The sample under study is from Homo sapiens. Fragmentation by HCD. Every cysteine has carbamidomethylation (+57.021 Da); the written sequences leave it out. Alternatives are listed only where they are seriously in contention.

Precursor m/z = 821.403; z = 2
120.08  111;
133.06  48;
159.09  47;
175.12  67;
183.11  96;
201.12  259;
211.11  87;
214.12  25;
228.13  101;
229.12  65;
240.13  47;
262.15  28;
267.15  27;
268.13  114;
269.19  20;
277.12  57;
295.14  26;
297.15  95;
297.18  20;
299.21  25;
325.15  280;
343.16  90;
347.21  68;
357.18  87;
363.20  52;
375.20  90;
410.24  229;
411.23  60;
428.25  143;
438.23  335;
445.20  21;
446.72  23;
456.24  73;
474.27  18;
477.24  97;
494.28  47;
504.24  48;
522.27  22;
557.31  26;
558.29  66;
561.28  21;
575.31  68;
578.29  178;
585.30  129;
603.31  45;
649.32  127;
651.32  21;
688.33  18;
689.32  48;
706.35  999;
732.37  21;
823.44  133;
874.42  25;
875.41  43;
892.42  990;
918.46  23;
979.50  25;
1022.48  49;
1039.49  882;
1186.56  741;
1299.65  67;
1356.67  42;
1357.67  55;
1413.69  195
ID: EVGGLFFWGATNTSR (confidence 99%)
Chemical formula: C75H108N20O22 | Intensity explained: 83% | Bond coverage: 13 of 14 | Observed mass: 1640.791 Da | Residues whose order the peaks leave open: E1-V2
Fragment annotation: y7 at 706.35; y8 at 892.42; y9 at 1039.49; y10 at 1186.56; b5-H2O at 438.23; b4-H2O at 325.15; a2 at 201.12; y13 at 1413.69; y5 at 578.29; a5 at 428.25; b6-H2O at 585.30; y6 at 649.32; b3-H2O at 268.13; immonium F at 120.08; internal-GGL at 228.13; y4 at 477.24; internal-GGLF at 375.20; b4 at 343.16; b2-H2O at 211.11; b5 at 456.24; a6 at 575.31; y11 at 1299.65; y1 at 175.12; b2 at 229.12; y12 iso1 at 1357.67; y3 at 363.20; y7-NH3 at 689.32; immonium W at 159.09; b6 at 603.31; y8-NH3 at 875.41; y12 at 1356.67; y2 at 262.15; internal-FF-CO at 267.15; internal-FF at 295.14; internal-VGG at 214.12; y8-H2O at 874.42; b8-H2O at 918.46; y8^2 at 446.72; b7-H2O at 732.37